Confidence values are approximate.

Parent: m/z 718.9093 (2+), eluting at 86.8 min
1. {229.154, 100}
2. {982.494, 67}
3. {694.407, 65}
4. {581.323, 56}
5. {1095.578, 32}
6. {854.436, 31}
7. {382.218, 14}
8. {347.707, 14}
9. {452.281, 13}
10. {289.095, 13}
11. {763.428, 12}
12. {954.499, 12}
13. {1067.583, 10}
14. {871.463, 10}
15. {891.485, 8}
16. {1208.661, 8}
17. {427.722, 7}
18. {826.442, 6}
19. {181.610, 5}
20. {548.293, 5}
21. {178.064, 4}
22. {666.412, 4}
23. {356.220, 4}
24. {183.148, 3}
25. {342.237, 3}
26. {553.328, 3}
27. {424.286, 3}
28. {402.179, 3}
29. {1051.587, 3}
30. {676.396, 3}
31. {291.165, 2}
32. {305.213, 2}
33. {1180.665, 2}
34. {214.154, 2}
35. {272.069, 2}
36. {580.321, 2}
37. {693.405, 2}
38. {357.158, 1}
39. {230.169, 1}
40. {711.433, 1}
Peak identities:
229.154 → y2
289.095 → internal-C[+57.0215]Q
305.213 → tag ion
342.237 → y3
402.179 → internal-LC[+57.0215]Q
424.286 → a1
452.281 → b1
553.328 → a2
581.323 → b2
666.412 → a3
676.396 → b3-H2O
694.407 → b3
826.442 → a4
854.436 → b4
954.499 → a5
982.494 → b5
1067.583 → a6
1095.578 → b6
1180.665 → a7
1208.661 → b7
Proposed peptides:
1) [+304.2071]-FELC[+57.0215]QLLPL - firm
Formula: C61[13C]7H110N12[15N]2O17S
Monoisotopic mass: 1435.8070 Da
Error: -2.0 ppm
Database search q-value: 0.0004
From protein: Neurochondrin (NCDN, Q9UBB6)
Stretches of unproven order: P8-L9

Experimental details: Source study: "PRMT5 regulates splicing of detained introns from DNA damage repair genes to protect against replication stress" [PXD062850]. Biological source: Homo sapiens. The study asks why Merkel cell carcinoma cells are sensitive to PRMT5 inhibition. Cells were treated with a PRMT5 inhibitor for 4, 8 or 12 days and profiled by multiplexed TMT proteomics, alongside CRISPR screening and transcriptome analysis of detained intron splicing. The sample: material: Merkel cell carcinoma cells. Proteins were cut into peptides with trypsin. Instrument: Orbitrap Eclipse (fragmentation by HCD).